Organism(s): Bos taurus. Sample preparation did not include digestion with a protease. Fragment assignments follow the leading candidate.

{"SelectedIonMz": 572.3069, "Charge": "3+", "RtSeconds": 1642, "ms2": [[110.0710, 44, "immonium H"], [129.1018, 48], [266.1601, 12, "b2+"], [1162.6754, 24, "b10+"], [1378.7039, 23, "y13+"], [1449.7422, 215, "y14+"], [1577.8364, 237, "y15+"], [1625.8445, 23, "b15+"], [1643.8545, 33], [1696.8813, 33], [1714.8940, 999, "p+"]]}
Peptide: HKATLRIARDGMSTSA
Est. probability: 0.90
Could also be: none found
Mods: none
Chemical formula: C70H123N25O23S
Theoretical neutral mass: 1713.8944 Da
Cleavages seen: 5 of 15
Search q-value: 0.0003
Protein match: Apolipoprotein B (APOB, E1BNR0)
Organism: Bos taurus
Order not shown by the fragments: T4-D10, G11-S15